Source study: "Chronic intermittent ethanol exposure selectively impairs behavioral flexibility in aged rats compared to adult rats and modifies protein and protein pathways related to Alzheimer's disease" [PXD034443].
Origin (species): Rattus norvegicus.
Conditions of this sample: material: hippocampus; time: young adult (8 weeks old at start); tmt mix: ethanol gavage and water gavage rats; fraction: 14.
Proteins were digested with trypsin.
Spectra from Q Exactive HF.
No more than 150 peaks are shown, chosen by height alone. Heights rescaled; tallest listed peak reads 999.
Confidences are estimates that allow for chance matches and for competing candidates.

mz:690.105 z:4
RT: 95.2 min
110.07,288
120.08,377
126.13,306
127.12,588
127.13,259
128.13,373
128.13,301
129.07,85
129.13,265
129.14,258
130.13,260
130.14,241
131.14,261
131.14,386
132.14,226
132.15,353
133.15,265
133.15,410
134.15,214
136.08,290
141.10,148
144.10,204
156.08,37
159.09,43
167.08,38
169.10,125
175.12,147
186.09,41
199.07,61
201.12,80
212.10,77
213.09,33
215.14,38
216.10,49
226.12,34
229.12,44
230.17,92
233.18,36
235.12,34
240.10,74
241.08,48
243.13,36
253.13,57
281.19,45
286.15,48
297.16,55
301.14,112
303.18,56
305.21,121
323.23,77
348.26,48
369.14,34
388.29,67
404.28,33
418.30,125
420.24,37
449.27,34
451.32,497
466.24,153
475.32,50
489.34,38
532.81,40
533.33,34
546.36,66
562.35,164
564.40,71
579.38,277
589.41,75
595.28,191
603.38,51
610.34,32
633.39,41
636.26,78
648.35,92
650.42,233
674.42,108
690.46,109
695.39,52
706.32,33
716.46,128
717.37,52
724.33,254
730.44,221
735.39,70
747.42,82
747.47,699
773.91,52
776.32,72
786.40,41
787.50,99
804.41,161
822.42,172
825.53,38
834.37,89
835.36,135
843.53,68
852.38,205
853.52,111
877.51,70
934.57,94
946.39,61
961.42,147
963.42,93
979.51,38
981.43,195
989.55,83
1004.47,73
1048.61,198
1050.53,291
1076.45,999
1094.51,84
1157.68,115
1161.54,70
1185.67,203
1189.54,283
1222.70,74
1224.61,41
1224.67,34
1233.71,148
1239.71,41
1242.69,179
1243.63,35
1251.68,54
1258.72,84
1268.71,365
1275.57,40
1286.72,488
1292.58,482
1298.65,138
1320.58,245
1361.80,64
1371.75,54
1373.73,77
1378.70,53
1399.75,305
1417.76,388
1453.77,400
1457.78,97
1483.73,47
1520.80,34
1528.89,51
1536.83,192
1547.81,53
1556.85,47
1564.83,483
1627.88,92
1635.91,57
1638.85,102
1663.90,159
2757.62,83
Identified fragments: imm. H at 110.07, imm. F at 120.08, tag reporter at 126.13, tag reporter at 127.12, tag reporter at 127.13, tag reporter at 128.13, tag reporter at 128.13, tag reporter at 129.13, tag reporter at 129.14, tag reporter at 130.13, tag reporter at 130.14, tag reporter at 131.14, tag reporter at 131.14, tag reporter at 132.14, tag reporter at 132.15, tag reporter at 133.15, tag reporter at 133.15, tag reporter at 134.15, imm. Y at 136.08, y1 at 175.12, y2-17 at 286.15, y2 at 303.18, intact tag at 305.21, b1 at 418.30, y3 at 466.24, b2 at 546.36, y4 at 595.28, b3 at 674.42, y5-18 at 706.32, y5 at 724.33, b10-18^2 at 773.91, b4 at 787.50, y6-18 at 834.37, y6-17 at 835.36, y6 at 852.38, b5 at 934.57, y7-18 at 963.42, y7 at 981.43, b6 at 1048.61, y8 at 1094.51, a7 at 1157.68, b7 at 1185.67, a8 at 1258.72, b8-18 at 1268.71, b8 at 1286.72, b9-18 at 1399.75, b9 at 1417.76, a10 at 1536.83, b10-17 at 1547.81, b10 at 1564.83, a11 at 1635.91, b11 at 1663.90
Matches:
* (+304.21)-LQQLFNHTMFVLEQEEYQR [0.99]
Modifications: a TMTpro tag on the N-terminus
Chemical formula: C118[13C]7H190N30[15N]2O36S
Calculated monoisotopic mass: 2756.3917 Da
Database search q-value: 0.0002
From protein: Myosin heavy chain 14 (Myh14, A0A8I6A9A3)
Location: 506-524
Measured neutral mass: 2756.391 Da